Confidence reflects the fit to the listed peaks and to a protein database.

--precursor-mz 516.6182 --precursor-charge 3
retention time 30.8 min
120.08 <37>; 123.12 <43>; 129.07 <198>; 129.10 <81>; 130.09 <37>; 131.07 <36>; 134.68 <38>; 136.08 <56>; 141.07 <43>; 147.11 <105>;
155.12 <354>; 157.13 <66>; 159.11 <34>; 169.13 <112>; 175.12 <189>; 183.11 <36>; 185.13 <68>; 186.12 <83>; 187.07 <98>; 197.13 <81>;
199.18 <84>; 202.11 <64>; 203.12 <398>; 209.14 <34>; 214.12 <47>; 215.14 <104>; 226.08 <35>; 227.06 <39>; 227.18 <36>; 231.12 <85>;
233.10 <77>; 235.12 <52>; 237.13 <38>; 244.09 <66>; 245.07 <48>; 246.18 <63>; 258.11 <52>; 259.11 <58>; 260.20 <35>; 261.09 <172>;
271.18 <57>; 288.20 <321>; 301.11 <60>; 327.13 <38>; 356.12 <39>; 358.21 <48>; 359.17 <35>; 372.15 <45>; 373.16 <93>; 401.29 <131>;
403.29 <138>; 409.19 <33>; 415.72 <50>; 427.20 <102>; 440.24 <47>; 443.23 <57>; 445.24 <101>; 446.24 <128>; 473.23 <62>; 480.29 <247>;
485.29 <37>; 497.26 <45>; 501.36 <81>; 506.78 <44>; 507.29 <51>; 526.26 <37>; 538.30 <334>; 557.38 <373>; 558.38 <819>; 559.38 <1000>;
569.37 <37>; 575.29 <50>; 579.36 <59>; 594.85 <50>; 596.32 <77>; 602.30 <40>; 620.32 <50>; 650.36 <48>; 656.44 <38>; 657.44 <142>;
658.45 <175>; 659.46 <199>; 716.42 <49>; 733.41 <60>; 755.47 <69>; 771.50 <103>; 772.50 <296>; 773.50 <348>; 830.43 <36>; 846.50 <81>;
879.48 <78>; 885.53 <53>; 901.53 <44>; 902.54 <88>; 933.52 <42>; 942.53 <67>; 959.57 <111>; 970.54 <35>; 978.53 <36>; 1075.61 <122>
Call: VMELPVYHVPHVK
Confidence: firm, 99%
Modified residues: none | Theoretical neutral mass: 1546.8330 Da | Bond coverage: 9 of 12 | Precursor neutral mass: 1546.833 Da
Marked peaks:
y1-H2O 129.10
y1-NH3 130.09
immonium Y 136.08
y1 147.11
a2 203.12
b2 231.12
y2 246.18
y7 2+ 440.24
y4 480.29
y9 2+ 538.30
y5 579.36
y10 2+ 594.85
y11-H2O 2+ 650.36
y6 716.42
y7 879.48
y9 1075.61

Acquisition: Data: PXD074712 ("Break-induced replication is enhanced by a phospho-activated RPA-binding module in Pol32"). The study covers Escherichia coli and Saccharomyces cerevisiae. The sample: material: recombinant Trx-Pol32 RBM (aa 248-264) fusion protein expressed in E. coli; treatment: in vitro kinase reaction with TAP-tagged Cka2. Digestion enzyme: trypsin. Peptides were fragmented with HCD and the spectra were recorded on Orbitrap Exploris 480.